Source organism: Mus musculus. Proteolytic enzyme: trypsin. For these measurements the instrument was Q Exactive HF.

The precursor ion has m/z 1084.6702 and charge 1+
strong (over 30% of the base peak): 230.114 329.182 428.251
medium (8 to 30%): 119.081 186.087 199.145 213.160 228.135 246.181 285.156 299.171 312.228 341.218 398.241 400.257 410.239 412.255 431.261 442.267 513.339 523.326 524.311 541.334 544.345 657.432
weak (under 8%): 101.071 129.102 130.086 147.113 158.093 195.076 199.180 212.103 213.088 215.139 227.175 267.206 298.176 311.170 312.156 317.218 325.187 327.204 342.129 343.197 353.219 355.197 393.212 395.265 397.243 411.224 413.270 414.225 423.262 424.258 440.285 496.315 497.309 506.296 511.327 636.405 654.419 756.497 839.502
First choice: VLNTLLAVNK
Conf.: 0.85
Runners-up: VLNTLLANVK (confidence 0.10)
The order of two neighbouring residues is in doubt.
Elemental formula: C49H89N13O14
Intensity explained: 51%
Bonds covered: 6 of 9
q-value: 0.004
From protein: Rho guanine nucleotide exchange factor 6 (Arhgef6, Q8K4I3)
Residues: 99-108
Organism: Mus musculus
Measured neutral mass: 1083.663 Da
Order not shown by the fragments: V1-L2, A7-N9
Ion assignments (first sequence): 129.10 is y1-18; 147.11 is y1; 213.16 is b2; 285.16 is internal AVN; 311.17 is internal LNT-18; 327.20 is b3; 329.18 is internal LNT; 398.24 is internal LAVN; 400.26 is a4; 428.25 is b4; 431.26 is y4; 442.27 is internal LNTL; 513.34 is a5; 523.33 is b5-18; 524.31 is b5-17; 541.33 is b5; 544.35 is y5; 636.41 is b6-18; 654.42 is b6; 657.43 is y6